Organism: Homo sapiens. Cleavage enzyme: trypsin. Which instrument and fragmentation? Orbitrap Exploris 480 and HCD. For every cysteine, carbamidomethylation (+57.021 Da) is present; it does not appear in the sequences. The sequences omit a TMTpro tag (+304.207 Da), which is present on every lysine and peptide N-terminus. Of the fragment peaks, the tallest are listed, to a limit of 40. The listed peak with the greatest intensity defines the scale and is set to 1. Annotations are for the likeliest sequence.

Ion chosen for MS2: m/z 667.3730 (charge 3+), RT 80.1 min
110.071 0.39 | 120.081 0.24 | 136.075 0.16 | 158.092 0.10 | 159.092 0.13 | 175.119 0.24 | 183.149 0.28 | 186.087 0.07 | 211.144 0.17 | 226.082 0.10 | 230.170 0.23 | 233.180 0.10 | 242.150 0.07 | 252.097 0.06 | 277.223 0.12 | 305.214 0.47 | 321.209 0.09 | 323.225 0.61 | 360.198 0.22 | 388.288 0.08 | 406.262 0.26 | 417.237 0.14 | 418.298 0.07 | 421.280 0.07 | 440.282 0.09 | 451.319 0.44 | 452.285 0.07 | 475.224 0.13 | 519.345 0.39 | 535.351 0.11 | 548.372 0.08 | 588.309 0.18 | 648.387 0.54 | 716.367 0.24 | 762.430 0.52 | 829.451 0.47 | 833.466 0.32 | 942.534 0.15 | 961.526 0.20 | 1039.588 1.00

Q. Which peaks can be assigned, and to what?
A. 1039.588 -> y(9), 648.387 -> b(3), 762.430 -> b(4), 305.214 -> whole tag, 829.451 -> y(7), 519.345 -> b(2), 833.466 -> b(5), 183.149 -> internal PI-CO, 406.262 -> b(1), 175.119 -> y(1), 716.367 -> y(6), 360.198 -> y(3), 961.526 -> b(6), 588.309 -> y(5), 211.144 -> internal PI, 942.534 -> y(8), 475.224 -> y(4), 158.092 -> y(1)-NH3, 186.087 -> internal NA, 452.285 -> internal QPIL, 242.150 -> internal LQ

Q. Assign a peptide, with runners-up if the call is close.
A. {"TIENAQPILQIDNAR": 0.99}

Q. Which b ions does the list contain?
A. b1, b2, b3, b4, b5 and b6.

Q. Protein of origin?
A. Keratin, type I cytoskeletal 16 (KRT16, P08779), residues 182 to 196.

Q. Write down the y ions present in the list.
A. y1, y3, y4, y5, y6, y7, y8 and y9.

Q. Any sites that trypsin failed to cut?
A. Missed cleavages: none.